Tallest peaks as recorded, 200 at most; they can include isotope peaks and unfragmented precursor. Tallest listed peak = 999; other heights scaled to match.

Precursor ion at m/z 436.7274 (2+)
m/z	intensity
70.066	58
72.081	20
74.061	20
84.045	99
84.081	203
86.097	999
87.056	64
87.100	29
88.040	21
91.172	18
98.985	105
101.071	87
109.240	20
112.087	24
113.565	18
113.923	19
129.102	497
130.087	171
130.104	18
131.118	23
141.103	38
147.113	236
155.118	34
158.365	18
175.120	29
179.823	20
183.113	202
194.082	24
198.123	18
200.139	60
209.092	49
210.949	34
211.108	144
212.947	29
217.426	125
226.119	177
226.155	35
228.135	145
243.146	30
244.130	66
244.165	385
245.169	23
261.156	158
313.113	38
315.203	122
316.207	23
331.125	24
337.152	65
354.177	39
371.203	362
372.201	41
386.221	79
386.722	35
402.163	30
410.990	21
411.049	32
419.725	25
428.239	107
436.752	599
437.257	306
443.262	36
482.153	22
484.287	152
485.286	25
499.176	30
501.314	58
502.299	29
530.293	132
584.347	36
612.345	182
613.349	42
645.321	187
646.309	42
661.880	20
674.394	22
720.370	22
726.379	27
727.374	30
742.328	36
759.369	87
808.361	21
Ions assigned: 147.113 = y1, 244.165 = y2, 315.203 = y3, 443.262 = y4, 530.293 = y5, 645.321 = y6, 759.369 = y7, 228.135 = b2, 129.102 = y1-H2O, 130.087 = y1-NH3, 226.155 = y2-H2O, 211.108 = b2-NH3, 200.139 = a2, 313.113 = int. DSQ-H2O, 331.125 = int. DSQ, 402.163 = int. DSQA, 70.066 = imm P, 84.045 = imm Q-NH3, 84.081 = imm K-NH3, 86.097 = imm L/I, 87.056 = imm N, 88.040 = imm D, 101.071 = imm Q, 87.100 = imm L/I iso1, 130.104 = y1-H2O iso1, 245.169 = y2 iso1, 316.207 = y3 iso1
Proposed sequence: LNDSQAPK (confident)
Elemental formula: C36H61N11O14
Theoretical neutral mass: 871.4399 Da
Precursor error: +0.3 ppm
Backbone bonds with an ion: 7 of 7
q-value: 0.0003
Protein: Immunoglobulin G-binding protein A (spa, P38507)
Order taken from the database: none

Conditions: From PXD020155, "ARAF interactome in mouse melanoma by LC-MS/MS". Species sampled: Mus musculus. Experimental condition: strain: NRAS-mutated mouse melanoma cells; material: cultured melanoma cells; medium: HAM F-12 with 10% fetal bovine serum; extract: anti-ARAF immunoprecipitation, on-bead tryptic digest. Protein digestion was performed with trypsin. The spectra come from Q Exactive HF-X, and fragmentation was by HCD.